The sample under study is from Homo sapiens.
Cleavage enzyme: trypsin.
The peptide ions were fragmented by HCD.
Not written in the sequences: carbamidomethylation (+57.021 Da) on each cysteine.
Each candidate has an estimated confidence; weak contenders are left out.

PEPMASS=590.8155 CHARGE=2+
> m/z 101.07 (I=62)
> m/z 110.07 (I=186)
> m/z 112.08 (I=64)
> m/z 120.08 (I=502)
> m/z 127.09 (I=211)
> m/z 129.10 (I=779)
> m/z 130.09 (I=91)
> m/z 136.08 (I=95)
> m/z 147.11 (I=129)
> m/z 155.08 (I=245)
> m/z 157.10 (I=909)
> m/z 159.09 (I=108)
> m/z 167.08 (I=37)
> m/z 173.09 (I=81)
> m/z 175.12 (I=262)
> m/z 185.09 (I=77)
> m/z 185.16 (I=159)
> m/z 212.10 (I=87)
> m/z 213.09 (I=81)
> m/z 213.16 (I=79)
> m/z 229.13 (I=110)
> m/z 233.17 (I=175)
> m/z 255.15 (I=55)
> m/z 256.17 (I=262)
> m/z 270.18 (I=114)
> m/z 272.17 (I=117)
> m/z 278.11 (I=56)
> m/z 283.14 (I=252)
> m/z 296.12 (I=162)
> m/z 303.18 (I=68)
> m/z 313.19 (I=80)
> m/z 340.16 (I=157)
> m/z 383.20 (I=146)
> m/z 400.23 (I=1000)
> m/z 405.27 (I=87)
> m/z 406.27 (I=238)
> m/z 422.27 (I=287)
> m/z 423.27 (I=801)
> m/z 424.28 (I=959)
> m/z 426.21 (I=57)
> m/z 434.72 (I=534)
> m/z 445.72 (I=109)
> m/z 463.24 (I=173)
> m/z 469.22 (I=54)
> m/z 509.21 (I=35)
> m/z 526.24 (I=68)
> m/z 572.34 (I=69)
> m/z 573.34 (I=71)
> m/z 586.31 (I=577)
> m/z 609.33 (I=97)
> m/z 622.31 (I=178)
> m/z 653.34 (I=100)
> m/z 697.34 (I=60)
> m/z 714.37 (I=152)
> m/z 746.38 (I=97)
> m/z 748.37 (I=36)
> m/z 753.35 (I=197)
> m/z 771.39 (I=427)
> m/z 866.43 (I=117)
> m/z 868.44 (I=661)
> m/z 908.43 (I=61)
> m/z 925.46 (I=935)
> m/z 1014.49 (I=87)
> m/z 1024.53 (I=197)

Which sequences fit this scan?
1. [Carbamyl]-LVGPGQWPGAR, firm, 99%

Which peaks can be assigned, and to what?
Imm-Q: 101.07
internal GP-CO: 127.09
a1: 129.10
internal GP: 155.08
b1: 157.10
Imm-W: 159.09
y1: 175.12
internal GPG: 212.10
y2-NH3: 229.13
b2: 256.17
internal PGQ: 283.14
y3: 303.18
b3: 313.19
internal GPGQ: 340.16
y4-NH3: 383.20
y4: 400.23
y8-NH3^2+: 426.21
y8^2+: 434.72
y9^2+: 463.24
internal PGQW: 469.22
y5: 586.31
y6-NH3: 697.34
y6: 714.37
y7: 771.39
y8: 868.44
y9-NH3: 908.43
y9: 925.46
y10: 1024.53

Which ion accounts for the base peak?
m/z 400.23 corresponds to y4, i.e. the last 4 residues (PGAR), charge 1+.

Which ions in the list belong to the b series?
b1, b2 and b3.

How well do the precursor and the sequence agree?
Calculated m/z 590.8147 implies an error of +1.3 ppm.